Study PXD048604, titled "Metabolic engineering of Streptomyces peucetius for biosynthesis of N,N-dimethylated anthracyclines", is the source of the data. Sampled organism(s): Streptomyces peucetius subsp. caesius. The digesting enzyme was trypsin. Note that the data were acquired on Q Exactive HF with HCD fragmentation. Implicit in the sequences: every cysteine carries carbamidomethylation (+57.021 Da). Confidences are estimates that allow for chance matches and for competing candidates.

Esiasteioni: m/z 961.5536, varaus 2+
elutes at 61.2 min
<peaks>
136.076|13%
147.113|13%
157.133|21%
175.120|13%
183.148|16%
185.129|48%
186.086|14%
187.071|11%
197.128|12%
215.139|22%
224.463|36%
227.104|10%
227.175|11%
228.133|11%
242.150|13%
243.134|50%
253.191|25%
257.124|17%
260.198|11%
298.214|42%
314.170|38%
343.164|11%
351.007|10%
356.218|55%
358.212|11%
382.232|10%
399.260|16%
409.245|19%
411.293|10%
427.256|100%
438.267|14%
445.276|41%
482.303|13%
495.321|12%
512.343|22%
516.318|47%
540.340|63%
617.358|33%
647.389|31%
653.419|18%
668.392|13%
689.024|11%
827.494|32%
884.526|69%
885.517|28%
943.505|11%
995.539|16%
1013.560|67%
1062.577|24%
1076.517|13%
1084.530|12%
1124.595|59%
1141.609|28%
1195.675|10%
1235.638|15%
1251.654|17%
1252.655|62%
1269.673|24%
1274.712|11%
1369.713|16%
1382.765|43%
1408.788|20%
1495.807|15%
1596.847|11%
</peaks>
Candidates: {"LALELLQQEGPLTAGQLK": "99%"}
Molecular formula: C86H148N22O27; Theoretical neutral mass: 1921.0884 Da; Mass error: +2.2 ppm; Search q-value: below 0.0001
Marked peaks: 147.113 = y1+; 157.133 = a2+; 185.129 = b2+; 186.086 = GQ internal; 187.071 = EG internal; 197.128 = LT-H2O internal; 215.139 = LT internal; 227.175 = LL internal; 242.150 = LQ internal; 243.134 = LE internal; 257.124 = QQ internal; 260.198 = y2+; 298.214 = b3+; 314.170 = ALE internal; 356.218 = LEL internal; 399.260 = a4+; 409.245 = b4-H2O+; 427.256 = b4+; 445.276 = y4+; 512.343 = a5+; 516.318 = y5+; 540.340 = b5+; 617.358 = y6+; 653.419 = b6+; 827.494 = y8+; 884.526 = y9+; 995.539 = y10-H2O+; 1013.560 = y10+; 1124.595 = y11-NH3+; 1141.609 = y11+; 1251.654 = y12-H2O+; 1252.655 = y12-NH3+; 1269.673 = y12+; 1382.765 = y13+